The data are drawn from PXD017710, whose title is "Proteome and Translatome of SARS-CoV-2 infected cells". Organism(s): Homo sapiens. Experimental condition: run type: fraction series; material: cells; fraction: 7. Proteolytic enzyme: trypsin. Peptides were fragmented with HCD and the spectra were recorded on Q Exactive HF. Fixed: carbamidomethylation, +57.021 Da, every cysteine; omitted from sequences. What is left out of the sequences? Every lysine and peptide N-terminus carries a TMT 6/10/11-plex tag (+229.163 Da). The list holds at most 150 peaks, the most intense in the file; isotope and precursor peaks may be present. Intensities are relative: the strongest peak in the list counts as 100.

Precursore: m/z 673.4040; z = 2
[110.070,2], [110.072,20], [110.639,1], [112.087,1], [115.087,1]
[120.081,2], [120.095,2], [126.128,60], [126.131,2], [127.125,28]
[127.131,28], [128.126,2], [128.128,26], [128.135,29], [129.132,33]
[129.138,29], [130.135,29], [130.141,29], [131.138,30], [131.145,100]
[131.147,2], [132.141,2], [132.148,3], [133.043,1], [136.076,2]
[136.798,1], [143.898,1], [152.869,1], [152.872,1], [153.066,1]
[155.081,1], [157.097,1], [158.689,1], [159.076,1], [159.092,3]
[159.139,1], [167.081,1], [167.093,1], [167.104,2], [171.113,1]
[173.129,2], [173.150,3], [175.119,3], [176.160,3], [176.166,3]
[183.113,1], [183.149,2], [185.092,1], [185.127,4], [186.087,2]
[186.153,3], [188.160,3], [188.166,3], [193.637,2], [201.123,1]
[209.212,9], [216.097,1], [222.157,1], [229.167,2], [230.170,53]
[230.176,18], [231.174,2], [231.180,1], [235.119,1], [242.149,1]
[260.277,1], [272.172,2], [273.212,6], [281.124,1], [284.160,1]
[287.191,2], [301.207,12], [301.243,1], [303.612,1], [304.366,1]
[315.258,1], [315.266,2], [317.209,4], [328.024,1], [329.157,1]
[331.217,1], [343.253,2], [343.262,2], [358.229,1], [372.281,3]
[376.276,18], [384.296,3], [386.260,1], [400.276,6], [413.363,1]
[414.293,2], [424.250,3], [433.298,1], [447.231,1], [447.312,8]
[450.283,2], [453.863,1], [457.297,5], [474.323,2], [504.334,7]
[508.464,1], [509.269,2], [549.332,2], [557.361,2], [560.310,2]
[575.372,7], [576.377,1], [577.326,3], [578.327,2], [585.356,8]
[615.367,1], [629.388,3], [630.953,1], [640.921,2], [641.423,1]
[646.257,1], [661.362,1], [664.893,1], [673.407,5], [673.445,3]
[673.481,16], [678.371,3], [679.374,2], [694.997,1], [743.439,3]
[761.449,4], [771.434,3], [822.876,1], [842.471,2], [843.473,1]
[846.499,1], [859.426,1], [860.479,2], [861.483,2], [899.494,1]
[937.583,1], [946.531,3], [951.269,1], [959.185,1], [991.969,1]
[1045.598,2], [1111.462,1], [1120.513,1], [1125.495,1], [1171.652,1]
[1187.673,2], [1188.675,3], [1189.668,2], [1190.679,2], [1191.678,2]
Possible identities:
* AVGQWAGAK	0.99
Modifications: only the fixed ones
Molecular formula: C56[13C]8H102N14[15N]2O15
Precursor error: +1.1 ppm
Matched intensity: 71%
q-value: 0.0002
Protein: GH3 domain-containing protein (GHDC, Q8N2G8)
Location: 409-417
What each peak is: reporter 126.13, reporter 126.13, reporter 127.13, reporter 127.13, reporter 128.13, reporter 128.13, reporter 128.14, reporter 129.13, reporter 129.14, reporter 130.14, reporter 130.14, reporter 131.14, reporter 131.15, reporter 131.15, reporter 13C 132.14, reporter 13C 132.15, immonium W 159.09, cleaved tag 230.17, cleaved tag 13C 231.17, a(1) 273.21, b(1) 301.21, a(2) 372.28, y(1) 376.28, b(2) 400.28, y(2) 447.31, b(3) 457.30, y(3) 504.33, y(4)-H2O 557.36, y(4) 575.37, y(4) 13C 576.38, b(4) 585.36, prec-NH3²⁺ 664.89, prec²⁺ 673.41, a(5) 743.44, y(5) 761.45, b(5) 771.43, b(6) 842.47, b(6) 13C 843.47, b(7) 899.49, y(7) 946.53, y(8) 1045.60